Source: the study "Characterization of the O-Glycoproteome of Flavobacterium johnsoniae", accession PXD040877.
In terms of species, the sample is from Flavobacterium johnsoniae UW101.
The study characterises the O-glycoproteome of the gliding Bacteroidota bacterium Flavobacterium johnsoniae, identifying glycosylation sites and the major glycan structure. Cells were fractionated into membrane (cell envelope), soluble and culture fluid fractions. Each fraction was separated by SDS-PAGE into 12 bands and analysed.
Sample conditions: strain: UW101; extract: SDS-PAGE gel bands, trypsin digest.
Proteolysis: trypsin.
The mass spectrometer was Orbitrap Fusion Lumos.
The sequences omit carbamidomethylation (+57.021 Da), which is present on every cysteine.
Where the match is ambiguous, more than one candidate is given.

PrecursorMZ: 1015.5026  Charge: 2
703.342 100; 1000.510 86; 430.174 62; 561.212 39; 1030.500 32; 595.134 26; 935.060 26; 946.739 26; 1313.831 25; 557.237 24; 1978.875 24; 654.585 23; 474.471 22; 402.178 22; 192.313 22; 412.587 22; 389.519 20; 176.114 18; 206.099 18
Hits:
- [Acetyl]-CNLMLDKIPTVPMAQEK: 40%
Neutral mass: 2028.991 Da
Annotated peaks: y6 at 703.34, y9 at 1000.51, b3 at 430.17, b4 at 561.21, b8 at 1030.50, a3 at 402.18, internal PMAQE at 557.24